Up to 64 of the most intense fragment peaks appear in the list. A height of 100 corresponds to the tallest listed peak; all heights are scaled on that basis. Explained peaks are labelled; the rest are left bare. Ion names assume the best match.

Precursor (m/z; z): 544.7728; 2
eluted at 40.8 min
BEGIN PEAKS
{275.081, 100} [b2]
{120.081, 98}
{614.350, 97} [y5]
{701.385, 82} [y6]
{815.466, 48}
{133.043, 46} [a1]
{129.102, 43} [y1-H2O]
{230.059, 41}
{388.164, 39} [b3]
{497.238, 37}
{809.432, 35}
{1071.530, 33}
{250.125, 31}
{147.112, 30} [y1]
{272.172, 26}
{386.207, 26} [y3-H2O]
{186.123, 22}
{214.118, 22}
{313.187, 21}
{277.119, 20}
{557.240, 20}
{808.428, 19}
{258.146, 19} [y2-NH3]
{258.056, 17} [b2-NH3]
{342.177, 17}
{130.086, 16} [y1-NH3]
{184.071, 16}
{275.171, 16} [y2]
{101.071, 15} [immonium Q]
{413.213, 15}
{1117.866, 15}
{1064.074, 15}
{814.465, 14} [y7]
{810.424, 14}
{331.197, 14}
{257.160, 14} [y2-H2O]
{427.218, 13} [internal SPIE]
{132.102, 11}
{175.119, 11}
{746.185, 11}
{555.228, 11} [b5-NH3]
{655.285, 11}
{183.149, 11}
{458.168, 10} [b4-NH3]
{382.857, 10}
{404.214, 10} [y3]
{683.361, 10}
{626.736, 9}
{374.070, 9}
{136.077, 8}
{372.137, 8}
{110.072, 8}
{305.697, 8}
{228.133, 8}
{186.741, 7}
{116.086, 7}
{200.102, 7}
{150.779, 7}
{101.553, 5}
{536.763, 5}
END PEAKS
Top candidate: C[+57.0215]NLSPIEQK
Chance of being right: 0.99
Close rivals: none
Monoisotopic mass: 1087.5332 Da; Order not shown by the fragments: C1-N2, P5-I6

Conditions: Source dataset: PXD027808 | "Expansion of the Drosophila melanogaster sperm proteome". Sample from Drosophila melanogaster. Proteomic analysis of sperm isolated from seminal vesicles of Drosophila melanogaster males to expand the sperm proteome. Sperm came from 7-day-old virgin and mated males, about 300 males pooled per replicate, with two biological replicates per condition planned. The sample: strain: w1118; material: sperm from seminal vesicles; time: 7 days old; medium: cornmeal medium. Proteins were digested with trypsin. Acquisition was done on Q Exactive.